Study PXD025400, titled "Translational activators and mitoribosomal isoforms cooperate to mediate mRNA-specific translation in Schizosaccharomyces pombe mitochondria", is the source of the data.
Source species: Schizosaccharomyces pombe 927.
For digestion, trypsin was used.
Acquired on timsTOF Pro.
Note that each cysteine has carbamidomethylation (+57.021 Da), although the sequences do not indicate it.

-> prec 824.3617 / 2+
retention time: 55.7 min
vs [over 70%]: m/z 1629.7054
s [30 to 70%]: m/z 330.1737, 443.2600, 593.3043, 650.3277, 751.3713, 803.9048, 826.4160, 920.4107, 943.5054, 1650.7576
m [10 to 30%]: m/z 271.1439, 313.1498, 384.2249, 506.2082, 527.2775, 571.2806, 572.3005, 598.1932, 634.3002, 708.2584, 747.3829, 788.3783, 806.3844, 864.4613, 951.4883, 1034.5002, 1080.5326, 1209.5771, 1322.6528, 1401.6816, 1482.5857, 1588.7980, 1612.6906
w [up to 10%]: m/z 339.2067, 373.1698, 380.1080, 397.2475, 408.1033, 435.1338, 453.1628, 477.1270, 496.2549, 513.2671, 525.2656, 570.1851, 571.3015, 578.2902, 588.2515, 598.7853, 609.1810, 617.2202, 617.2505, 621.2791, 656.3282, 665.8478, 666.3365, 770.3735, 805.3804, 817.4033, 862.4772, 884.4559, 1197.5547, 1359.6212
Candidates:
#1 QCYYLDSFHTGEK (90%)
Mods: only the fixed ones | Precursor error: +3.2 ppm | Matched intensity: 8% | Organism: Schizosaccharomyces pombe | Neutral mass: 1646.709 Da | Order not shown by the fragments: Q1-C2, Y4-L5, S7-F8, H9-K13
Ions assigned:
435.1338: b3-NH3
571.2806: y5
598.1932: b4-NH3
598.7853: y10^2
805.3804: y7
920.4107: y8
1359.6212: y11